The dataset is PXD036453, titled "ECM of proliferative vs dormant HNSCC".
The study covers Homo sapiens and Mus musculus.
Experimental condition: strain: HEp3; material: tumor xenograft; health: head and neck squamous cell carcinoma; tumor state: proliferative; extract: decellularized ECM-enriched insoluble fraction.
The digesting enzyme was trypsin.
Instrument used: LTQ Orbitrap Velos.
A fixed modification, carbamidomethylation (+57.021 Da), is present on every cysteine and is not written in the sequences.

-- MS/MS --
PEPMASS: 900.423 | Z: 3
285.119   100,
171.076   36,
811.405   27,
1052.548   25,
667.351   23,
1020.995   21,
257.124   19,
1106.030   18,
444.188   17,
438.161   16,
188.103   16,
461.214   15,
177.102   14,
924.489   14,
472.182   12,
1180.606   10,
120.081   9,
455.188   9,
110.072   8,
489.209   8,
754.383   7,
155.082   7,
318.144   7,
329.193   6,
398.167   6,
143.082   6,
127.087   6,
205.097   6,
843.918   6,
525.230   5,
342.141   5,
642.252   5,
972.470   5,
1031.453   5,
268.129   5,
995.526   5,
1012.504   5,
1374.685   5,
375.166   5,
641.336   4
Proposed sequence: GFP[+15.9949]GNP[+15.9949]GPP[+15.9949]GSP[+15.9949]GAAGHQGAIGSP[+15.9949]GPAGPR - 0.70; or another sequence or form - 0.30
Assigned peaks: 285.119 internal-P[+15.9949]GN, 171.076 internal-P[+15.9949]G, 811.405 y(9)+, 1052.548 y(12)+, 667.351 y(7)+, 1020.995 y(23)++, 257.124 internal-QGA, 1106.030 y(25)++, 461.214 a(5)+, 177.102 a(2)+, 924.489 y(10)+, 472.182 b(5)-NH3+, 1180.606 y(13)+, 120.081 immonium F, 455.188 internal-P[+15.9949]GNP[+15.9949]G, 110.072 immonium H, 489.209 b(5)+, 754.383 y(8)+, 155.082 internal-GP, 318.144 b(3)+, 329.193 y(3)+, 398.167 internal-P[+15.9949]GNP[+15.9949], 143.082 internal-AA, 127.087 internal-GP-CO, 205.097 b(2)+, 843.918 y(19)++, 525.230 internal-P[+15.9949]GPP[+15.9949]GS, 342.141 internal-GNP[+15.9949]G, 642.252 b(7)-NH3+, 972.470 y(22)++, 268.129 internal-P[+15.9949]GP, 995.526 y(11)+, 1374.685 y(15)+, 375.166 b(4)+